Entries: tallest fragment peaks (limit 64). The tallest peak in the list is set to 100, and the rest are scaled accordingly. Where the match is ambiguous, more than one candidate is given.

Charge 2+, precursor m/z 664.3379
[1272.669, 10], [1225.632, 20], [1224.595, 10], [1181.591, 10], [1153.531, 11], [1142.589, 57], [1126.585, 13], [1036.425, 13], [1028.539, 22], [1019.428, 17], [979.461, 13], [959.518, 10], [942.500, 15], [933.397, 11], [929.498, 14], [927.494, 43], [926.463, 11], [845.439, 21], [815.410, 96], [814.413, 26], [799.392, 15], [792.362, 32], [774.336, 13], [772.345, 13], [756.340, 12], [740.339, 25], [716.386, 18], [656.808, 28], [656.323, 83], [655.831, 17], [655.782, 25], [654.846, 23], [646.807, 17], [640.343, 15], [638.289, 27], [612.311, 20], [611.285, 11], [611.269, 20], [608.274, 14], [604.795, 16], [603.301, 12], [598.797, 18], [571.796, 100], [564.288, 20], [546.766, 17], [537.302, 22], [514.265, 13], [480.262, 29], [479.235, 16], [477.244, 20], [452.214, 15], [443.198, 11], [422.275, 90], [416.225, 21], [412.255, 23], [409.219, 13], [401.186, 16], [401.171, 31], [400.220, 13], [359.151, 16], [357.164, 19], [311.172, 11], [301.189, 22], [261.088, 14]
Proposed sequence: NANTLNYDFKK [very high, 99%]
Elemental formula: C59H90N16O19
Theoretical neutral mass: 1326.6568 Da
Matched intensity: 33%
Precursor neutral mass: 1326.661 Da
Interpreted peaks:
400.220,ANTL internal
401.171,b4
422.275,y3
514.265,b5
537.302,y4
571.796,y9++
598.797,y10-NH3++
611.285,b6-NH3
655.831,precursor-NH3++
774.336,b7-NH3
814.413,y6
927.494,y7
1028.539,y8
1036.425,b9-NH3
1142.589,y9

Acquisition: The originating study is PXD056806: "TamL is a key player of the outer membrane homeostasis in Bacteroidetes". The sample material stems from Flavobacterium johnsoniae. The sample: medium: CYE medium. Cleavage enzyme: trypsin. Mass spectrometer: timsTOF Pro.